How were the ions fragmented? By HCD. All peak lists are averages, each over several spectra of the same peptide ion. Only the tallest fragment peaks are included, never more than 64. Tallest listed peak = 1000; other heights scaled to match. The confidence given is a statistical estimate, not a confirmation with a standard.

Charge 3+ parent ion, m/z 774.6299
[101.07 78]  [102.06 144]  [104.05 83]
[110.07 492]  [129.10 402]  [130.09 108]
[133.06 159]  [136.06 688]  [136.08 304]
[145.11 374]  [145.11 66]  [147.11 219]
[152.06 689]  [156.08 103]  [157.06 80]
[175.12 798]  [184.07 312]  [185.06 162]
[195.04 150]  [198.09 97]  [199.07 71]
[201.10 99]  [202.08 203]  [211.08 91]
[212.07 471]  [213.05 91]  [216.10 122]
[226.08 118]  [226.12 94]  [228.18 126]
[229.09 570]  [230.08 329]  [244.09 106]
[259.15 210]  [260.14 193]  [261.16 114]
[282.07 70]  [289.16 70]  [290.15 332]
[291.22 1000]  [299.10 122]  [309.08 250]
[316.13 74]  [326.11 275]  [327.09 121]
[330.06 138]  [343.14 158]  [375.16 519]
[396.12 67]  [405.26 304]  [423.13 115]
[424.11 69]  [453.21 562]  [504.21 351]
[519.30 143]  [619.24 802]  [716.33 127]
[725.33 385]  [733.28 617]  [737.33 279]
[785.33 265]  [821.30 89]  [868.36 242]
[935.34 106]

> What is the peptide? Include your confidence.
(+144.10)-DDEDNSNNNNNM(+15.99)NSMYDR (very likely)

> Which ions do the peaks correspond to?
immonium E	102.06
immonium M	104.05
immonium Y	136.08
whole tag	145.11
y1	175.12
b1	260.14
y2	290.15
internal-NSN	316.13
internal-NNN	343.14
b2	375.16
y3	453.21
b3	504.21
b4	619.24
b5	733.28
y6	785.33
y7-CH4SO	868.36

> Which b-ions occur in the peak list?
b1, b2, b3, b4 and b5.